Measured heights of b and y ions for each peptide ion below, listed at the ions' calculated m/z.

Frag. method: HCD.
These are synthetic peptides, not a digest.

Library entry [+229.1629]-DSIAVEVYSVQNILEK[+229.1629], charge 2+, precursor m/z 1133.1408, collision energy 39
-----
[345.20] 39 [b(1)]
[376.28] 65 [y(1)]
[432.23] 62 [b(2)]
[505.32] 40 [y(2)]
[545.31] 61 [b(3)]
[616.35] 100 [b(4)]
[618.40] 43 [y(3)]
[715.42] 51 [b(5)]
[731.49] 15 [y(4)]
[844.46] 76 [b(6)]
[943.53] 36 [b(7)]
[973.59] 14 [y(6)]
[1072.66] 6 [y(7)]
[1106.59] 14 [b(8)]
[1159.69] 13 [y(8)]
[1193.63] 9 [b(9)]
[1292.69] 2 [b(10)]
[1322.75] 9 [y(9)]
[1420.75] 3 [b(11)]
[1421.82] 5 [y(10)]
[1534.80] 2 [b(12)]
[1550.86] 3 [y(11)]
[1649.93] 1 [y(12)]
-----

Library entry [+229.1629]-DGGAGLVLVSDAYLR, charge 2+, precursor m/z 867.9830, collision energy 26
-----
[175.12] 11 [y(1)]
[288.20] 1 [y(2)]
[345.20] 100 [b(1)]
[402.22] 2 [b(2)]
[451.27] 1 [y(3)]
[459.24] 1 [b(3)]
[522.30] 41 [y(4)]
[530.28] 5 [b(4)]
[587.30] 2 [b(5)]
[637.33] 2 [y(5)]
[700.38] 6 [b(6)]
[724.36] 4 [y(6)]
[799.45] 9 [b(7)]
[823.43] 4 [y(7)]
[912.54] 5 [b(8)]
[936.51] 5 [y(8)]
[1011.60] 5 [b(9)]
[1035.58] 4 [y(9)]
[1148.67] 1 [y(10)]
[1205.69] 3 [y(11)]
[1213.66] 15 [b(11)]
[1284.70] 1 [b(12)]
[1390.77] 27 [y(14)]
[1560.85] 1 [b(14)]
-----

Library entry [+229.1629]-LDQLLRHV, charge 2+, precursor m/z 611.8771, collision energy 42
-----
[118.09] 1 [y(1)]
[255.15] 90 [y(2)]
[343.25] 30 [b(1)]
[411.25] 11 [y(3)]
[458.28] 100 [b(2)]
[484.81] 77 [b(6)++]
[524.33] 8 [y(4)]
[553.34] 22 [b(7)++]
[586.34] 89 [b(3)]
[637.41] 8 [y(5)]
[699.42] 72 [b(4)]
[765.47] 63 [y(6)]
[812.51] 39 [b(5)]
[880.50] 19 [y(7)]
-----

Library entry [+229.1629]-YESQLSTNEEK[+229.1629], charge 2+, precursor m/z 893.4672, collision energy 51
-----
[376.28] 31 [y(1)]
[393.23] 82 [b(1)]
[505.32] 12 [y(2)]
[522.28] 100 [b(2)]
[609.31] 49 [b(3)]
[634.36] 4 [y(3)]
[737.37] 36 [b(4)]
[748.40] 2 [y(4)]
[849.45] 2 [y(5)]
[850.45] 8 [b(5)]
[936.48] 1 [y(6)]
[937.48] 2 [b(6)]
-----

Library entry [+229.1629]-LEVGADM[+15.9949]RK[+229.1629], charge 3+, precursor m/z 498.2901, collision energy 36
-----
[266.69] 8 [y(2)++]
[340.21] 59 [y(3)++]
[343.25] 14 [b(1)]
[376.28] 19 [y(1)]
[472.30] 27 [b(2)]
[571.37] 11 [b(3)]
[628.39] 16 [b(4)]
[699.42] 11 [b(5)]
[814.45] 100 [b(6)]
-----

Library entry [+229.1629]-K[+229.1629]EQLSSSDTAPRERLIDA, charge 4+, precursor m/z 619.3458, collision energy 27
-----
[205.08] 2 [y(2)]
[294.22] 2 [b(1)++]
[358.74] 5 [b(2)++]
[422.77] 3 [b(3)++]
[479.31] 4 [b(4)++]
[522.83] 1 [b(5)++]
[571.32] 100 [y(10)++]
[587.35] 1 [y(5)]
[630.01] 2 [b(13)+++]
[667.37] 91 [b(8)++]
[717.90] 3 [b(9)++]
[753.41] 2 [b(10)++]
[759.38] 1 [y(14)++]
[815.92] 2 [y(15)++]
[879.95] 2 [y(16)++]
-----

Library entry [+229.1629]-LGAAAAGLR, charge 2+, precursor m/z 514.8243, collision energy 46
-----
[175.12] 100 [y(1)]
[244.15] 3 [y(5)++]
[288.20] 11 [y(2)]
[315.19] 3 [y(7)++]
[343.25] 24 [b(1)]
[345.22] 8 [y(3)]
[400.28] 24 [b(2)]
[416.26] 10 [y(4)]
[471.31] 49 [b(3)]
[487.30] 7 [y(5)]
[542.35] 85 [b(4)]
[558.34] 7 [y(6)]
[613.39] 67 [b(5)]
[629.37] 5 [y(7)]
[684.42] 30 [b(6)]
[686.39] 29 [y(8)]
[741.45] 25 [b(7)]
-----

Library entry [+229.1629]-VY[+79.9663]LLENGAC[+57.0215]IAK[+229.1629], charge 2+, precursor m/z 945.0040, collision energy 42
-----
[329.24] 100 [b(1)]
[376.28] 94 [y(1)]
[447.31] 64 [y(2)]
[560.40] 15 [y(3)]
[572.27] 72 [b(2)]
[659.37] 6 [y(10)++]
[685.35] 48 [b(3)]
[720.43] 12 [y(4)]
[791.46] 7 [y(5)]
[798.44] 27 [b(4)]
[848.49] 28 [y(6)]
[927.48] 14 [b(5)]
[962.53] 10 [y(7)]
[1041.52] 4 [b(6)]
[1091.57] 3 [y(8)]
[1098.54] 4 [b(7)]
[1169.58] 3 [b(8)]
-----

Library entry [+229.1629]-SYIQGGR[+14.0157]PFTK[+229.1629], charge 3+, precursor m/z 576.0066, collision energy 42
-----
[317.20] 44 [b(1)]
[361.23] 11 [y(4)++]
[376.28] 37 [y(1)]
[474.80] 2 [y(6)++]
[477.32] 59 [y(2)]
[480.27] 69 [b(2)]
[503.29] 17 [b(7)++]
[567.34] 13 [y(8)++]
[593.35] 48 [b(3)]
[623.88] 10 [y(9)++]
[624.39] 43 [y(3)]
[675.87] 2 [b(10)++]
[705.41] 10 [y(10)++]
[721.44] 100 [y(4)]
[778.43] 18 [b(5)]
[835.45] 20 [b(6)]
[1005.60] 4 [y(7)]
[1102.62] 1 [b(8)]
[1133.66] 2 [y(8)]
-----

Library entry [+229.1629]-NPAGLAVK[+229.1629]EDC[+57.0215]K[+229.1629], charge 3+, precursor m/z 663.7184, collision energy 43
-----
[344.21] 100 [b(1)]
[376.28] 15 [y(1)]
[441.27] 10 [b(2)]
[512.30] 10 [b(3)]
[536.31] 51 [y(2)]
[569.32] 24 [b(4)]
[605.39] 3 [b(8)++]
[618.85] 6 [y(6)++]
[651.33] 14 [y(3)]
[669.91] 2 [b(9)++]
[682.41] 15 [b(5)]
[727.42] 6 [b(10)++]
[739.43] 6 [y(9)++]
[753.45] 13 [b(6)]
[774.94] 4 [y(10)++]
[780.38] 14 [y(4)]
[823.47] 13 [y(11)++]
[852.51] 6 [b(7)]
[1137.63] 4 [y(5)]
[1236.70] 2 [y(6)]
[1307.74] 1 [y(7)]
-----

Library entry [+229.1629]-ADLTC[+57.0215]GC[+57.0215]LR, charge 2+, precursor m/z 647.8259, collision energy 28
-----
[175.12] 67 [y(1)]
[288.20] 10 [y(2)]
[301.21] 25 [b(1)]
[416.23] 97 [b(2)]
[448.23] 4 [y(3)]
[505.26] 14 [y(4)]
[529.32] 33 [b(3)]
[630.37] 41 [b(4)]
[665.29] 14 [y(5)]
[766.33] 21 [y(6)]
[790.40] 20 [b(5)]
[847.42] 37 [b(6)]
[879.42] 100 [y(7)]
[994.44] 32 [y(8)]
[1007.45] 40 [b(7)]
[1120.53] 19 [b(8)]
-----